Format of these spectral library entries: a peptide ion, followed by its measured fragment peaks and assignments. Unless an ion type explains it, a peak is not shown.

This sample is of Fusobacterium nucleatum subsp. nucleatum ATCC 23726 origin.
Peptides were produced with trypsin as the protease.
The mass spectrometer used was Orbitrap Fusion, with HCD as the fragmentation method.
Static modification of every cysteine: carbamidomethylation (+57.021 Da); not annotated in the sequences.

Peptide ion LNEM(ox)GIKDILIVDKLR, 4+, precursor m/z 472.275
<pre>
(630.394, 999) = y5
(531.325, 675) = y4
(743.478, 604) = y6
(416.299, 431) = y3
(856.560, 203) = y7
(917.445, 176) = b8
(175.118, 136) = y1
(470.296, 126) = int. IKDI
(1030.520, 123) = b9
(315.701, 107) = y5^2
(228.134, 102) = b2
(288.203, 97) = y2
(372.241, 90) = y6^2
(1084.662, 71) = y9
(200.139, 66) = a2
(969.641, 59) = y8
(613.370, 57) = y5-17
(606.890, 56) = y10^2
(514.300, 52) = y4-17
</pre>
P(correct): 99%

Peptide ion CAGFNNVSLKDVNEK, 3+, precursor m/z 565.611
<pre>
(204.081, 999) = a2
(932.508, 750) = y8
(732.388, 474) = y6
(604.296, 332) = y5
(390.204, 263) = y3
(489.269, 245) = y4
(630.335, 241) = y11^2
(232.076, 231) = b2
(147.113, 204) = y1
(845.474, 180) = y7
(289.099, 177) = b3
(229.094, 170) = int. NN
(1031.573, 161) = y9
(915.474, 118) = y8-17
(258.146, 114) = y2-18
(586.283, 105) = y5-18
</pre>
P(correct): 99%